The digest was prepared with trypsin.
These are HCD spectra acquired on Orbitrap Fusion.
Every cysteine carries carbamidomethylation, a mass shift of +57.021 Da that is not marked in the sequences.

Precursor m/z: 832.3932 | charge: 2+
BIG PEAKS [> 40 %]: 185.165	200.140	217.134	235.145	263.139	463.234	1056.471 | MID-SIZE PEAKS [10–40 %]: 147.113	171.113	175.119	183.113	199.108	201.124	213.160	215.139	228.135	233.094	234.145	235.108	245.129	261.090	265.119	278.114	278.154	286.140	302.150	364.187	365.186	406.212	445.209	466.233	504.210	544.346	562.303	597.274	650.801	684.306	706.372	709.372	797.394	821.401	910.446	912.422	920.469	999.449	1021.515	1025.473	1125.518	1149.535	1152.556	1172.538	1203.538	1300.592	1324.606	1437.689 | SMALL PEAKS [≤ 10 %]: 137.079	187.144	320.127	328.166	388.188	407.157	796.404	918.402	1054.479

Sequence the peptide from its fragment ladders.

The neutral mass calculated from the precursor m/z 832.3932 and charge 2+ is 1662.772 Da.

In the y series, reading runs from the C-terminus and begins at water plus a proton (19.018):
y1 147.113: +128.095 = K
y2 234.145: +87.032 = S
y3 365.186: +131.041 = M
y4 466.233: +101.047 = T
y5 597.274: +131.041 = M
y6 684.306: +87.032 = S
y7 797.394: +113.088 = L/I
y8 912.422: +115.028 = D
y9 999.449: +87.027 = S
y10 1056.471: +57.022 = G
y11 1203.538: +147.067 = F
y12 1300.592: +97.054 = P
Beyond the last y ion, up to the whole peptide (MH+): 363.19 = a gap (residues unknown)

b series, read from the N-terminus, beginning at a proton (1.007):
b2 263.139: +262.132 = tentatively V + Y, order unknown
b3 364.187: +101.048 = T

Putting the steps together: <262.132>TPFGSDLSMTMSK. This is not a full sequence. L = Leu or Ile.

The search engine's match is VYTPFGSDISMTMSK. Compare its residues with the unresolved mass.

VY accounts for the 262.132 gap (calc. 262.132).
Calculated mass 1662.763 Da; observed 1662.772 Da.

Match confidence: confident, 99%
Peak identities: y1 = 147.113; y2 = 234.145; y3 = 365.186; y4 = 466.233; y5 = 597.274; y6 = 684.306; y7 = 797.394; y8 = 912.422; y9 = 999.449; y10 = 1056.471; y11 = 1203.538; y12 = 1300.592; y12²⁺ = 650.801; b2 = 263.139; b3 = 364.187; b2-H2O = 245.129; a2 = 235.145; internal PFG = 302.150; internal SMT = 320.127; internal FGSD = 407.157; internal PFGSD = 504.210